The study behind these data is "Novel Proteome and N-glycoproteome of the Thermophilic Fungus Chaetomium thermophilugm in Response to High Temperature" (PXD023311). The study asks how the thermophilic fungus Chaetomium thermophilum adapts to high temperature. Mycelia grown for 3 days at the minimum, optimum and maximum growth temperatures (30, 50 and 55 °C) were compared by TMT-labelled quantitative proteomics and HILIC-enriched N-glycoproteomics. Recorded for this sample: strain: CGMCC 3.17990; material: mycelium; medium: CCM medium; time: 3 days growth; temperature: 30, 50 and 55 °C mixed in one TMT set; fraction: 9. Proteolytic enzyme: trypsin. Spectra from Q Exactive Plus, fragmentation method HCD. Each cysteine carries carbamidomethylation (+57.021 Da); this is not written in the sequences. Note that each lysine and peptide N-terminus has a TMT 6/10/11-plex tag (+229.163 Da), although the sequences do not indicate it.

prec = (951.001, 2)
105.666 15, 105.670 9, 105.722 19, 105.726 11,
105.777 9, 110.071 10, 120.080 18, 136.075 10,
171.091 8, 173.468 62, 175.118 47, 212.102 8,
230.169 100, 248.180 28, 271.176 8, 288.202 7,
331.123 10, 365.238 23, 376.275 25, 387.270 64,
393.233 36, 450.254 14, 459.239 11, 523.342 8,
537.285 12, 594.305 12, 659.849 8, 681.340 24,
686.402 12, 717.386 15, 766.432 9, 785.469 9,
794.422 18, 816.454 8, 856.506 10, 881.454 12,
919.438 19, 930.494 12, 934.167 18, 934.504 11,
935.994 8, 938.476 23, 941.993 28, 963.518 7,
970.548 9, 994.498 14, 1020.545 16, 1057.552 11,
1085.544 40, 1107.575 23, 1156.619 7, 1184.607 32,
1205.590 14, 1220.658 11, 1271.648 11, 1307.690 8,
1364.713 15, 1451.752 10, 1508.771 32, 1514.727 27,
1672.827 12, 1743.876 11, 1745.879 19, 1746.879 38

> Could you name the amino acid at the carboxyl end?
Arginine, R.

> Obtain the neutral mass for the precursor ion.
Evaluating 2 × (m/z − 1.00728) gives 1899.987 Da.

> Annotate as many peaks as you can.
120.080 → imm F
136.075 → imm Y
175.118 → y1
230.169 → cleaved tag
271.176 → y2-NH3
288.202 → y2
331.123 → internal SQD
365.238 → a1
387.270 → y3
393.233 → b1
450.254 → b2
537.285 → b3
594.305 → b4
681.340 → b5
717.386 → y6
766.432 → a6
794.422 → b6
816.454 → y7
881.454 → b7
938.476 → b8
941.993 → parent-H2O++
963.518 → y8
1020.545 → y9
1057.552 → a9
1085.544 → b9
1107.575 → y10
1156.619 → a10
1184.607 → b10
1220.658 → y11
1271.648 → b11
1307.690 → y12
1364.713 → y13
1451.752 → y14
1508.771 → y15
1514.727 → b13

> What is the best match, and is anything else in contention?
1) YGSGSLSGFVSQDVLR: 99%

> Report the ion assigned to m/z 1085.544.
m/z 1085.544 is identified as b9, representing the first 9 residues (YGSGSLSGF), charge 1+.